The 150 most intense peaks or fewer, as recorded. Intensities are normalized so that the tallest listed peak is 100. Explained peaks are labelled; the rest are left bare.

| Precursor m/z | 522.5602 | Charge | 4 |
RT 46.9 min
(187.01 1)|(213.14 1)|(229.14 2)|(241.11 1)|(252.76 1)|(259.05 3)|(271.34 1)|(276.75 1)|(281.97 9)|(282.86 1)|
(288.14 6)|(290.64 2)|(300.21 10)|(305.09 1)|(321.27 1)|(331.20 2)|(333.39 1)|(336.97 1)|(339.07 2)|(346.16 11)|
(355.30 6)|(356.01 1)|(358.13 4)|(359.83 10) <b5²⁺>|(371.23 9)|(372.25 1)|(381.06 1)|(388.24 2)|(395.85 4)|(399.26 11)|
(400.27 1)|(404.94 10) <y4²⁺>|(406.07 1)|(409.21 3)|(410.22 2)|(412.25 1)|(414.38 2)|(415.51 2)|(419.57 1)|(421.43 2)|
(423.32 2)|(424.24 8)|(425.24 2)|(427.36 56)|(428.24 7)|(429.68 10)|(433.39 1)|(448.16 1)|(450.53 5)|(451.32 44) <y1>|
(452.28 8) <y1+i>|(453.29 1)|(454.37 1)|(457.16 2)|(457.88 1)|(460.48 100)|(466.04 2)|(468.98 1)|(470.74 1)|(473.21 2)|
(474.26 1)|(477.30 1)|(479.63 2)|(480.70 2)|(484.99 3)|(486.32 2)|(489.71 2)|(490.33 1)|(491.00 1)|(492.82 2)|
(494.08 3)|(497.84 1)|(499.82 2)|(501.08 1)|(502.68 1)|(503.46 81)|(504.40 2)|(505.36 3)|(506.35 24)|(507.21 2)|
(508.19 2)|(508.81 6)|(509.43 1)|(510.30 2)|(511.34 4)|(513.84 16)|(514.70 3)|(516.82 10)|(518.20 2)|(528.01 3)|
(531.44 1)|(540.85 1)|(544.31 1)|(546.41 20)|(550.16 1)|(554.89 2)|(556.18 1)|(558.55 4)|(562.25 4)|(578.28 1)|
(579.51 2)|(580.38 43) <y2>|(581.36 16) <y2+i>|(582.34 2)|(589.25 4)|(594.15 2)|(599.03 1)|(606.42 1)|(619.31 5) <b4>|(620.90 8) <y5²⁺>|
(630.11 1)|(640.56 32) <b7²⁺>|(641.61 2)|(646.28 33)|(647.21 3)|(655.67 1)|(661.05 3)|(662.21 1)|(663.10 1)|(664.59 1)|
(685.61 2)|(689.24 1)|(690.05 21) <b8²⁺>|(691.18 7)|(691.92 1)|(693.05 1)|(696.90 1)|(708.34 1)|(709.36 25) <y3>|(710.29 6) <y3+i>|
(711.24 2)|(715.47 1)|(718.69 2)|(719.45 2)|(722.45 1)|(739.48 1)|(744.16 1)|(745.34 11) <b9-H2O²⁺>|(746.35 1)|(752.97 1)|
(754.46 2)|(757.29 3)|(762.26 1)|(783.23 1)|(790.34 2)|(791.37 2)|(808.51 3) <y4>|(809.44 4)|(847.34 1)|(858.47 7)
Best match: (tmtpro)-GAADVEK(tmtpro)VEEK(tmtpro)
Assignment confidence: almost certain, 99%
Modifications: a TMTpro tag on the N-terminus, a TMTpro tag on K7 and a TMTpro tag on K11 | Calculated monoisotopic mass: 2086.2092 Da | Mass error: +1.2 ppm | Bond coverage: 7 of 10 | Protein: Chromodomain-helicase-DNA-binding protein 4 (CHD4, Q14839) | Residues: 1637-1647 | Measured neutral mass: 2086.212 Da | Order not fixed by the main ion series: G1-D4

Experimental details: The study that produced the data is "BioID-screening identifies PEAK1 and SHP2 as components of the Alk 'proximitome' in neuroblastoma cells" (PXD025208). organism=Homo sapiens. The sample: strain: neuroblastoma cell line expressing inducible ALK-BirA*; material: cells; extract: streptavidin pull-down of biotinylated proteins. Enzymatic digestion was performed using trypsin. Fragmentation by CID; spectra measured on Orbitrap Fusion Lumos. Expect fragment mass errors of up to 0.5 m/z.